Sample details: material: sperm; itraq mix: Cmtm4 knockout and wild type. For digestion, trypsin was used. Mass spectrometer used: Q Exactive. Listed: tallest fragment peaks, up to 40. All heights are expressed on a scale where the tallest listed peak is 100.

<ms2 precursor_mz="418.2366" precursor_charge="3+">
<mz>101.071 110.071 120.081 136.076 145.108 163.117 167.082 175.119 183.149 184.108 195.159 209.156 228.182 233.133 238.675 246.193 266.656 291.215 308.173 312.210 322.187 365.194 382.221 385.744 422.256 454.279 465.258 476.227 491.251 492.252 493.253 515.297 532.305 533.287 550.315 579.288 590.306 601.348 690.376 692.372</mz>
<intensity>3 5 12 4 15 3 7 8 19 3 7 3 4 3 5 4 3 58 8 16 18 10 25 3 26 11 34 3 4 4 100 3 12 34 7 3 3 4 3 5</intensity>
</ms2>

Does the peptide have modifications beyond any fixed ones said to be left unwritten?
Yes, the peptide is modified: an iTRAQ 4-plex tag on the N-terminus and an iTRAQ 4-plex tag on K8.

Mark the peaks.
* 291.215 = y1 +K[+144.1021]
* 422.256 = y2 +M
* 550.315 = y3 +Q
* 308.173 = b1 +[+144.1021]-Y
* 365.194 = b2 +G
* 493.253 = b3 +Q
* 590.306 = b4 +P
* 532.305 = y3-H2O
* 533.287 = y3-NH3
* 476.227 = b3-NH3
* 465.258 = a3
* 101.071 = imm Q
* 136.076 = imm Y
* 145.108 = tag ion

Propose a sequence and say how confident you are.
- [+144.1021]-YGQPIQMK[+144.1021], probability 0.99

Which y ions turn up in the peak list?
y1, y2 and y3.

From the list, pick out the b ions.
b1, b2, b3 and b4.

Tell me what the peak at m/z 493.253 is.
The signal at m/z 493.253 is annotated b3: the first 3 residues (YGQ), charge 1+.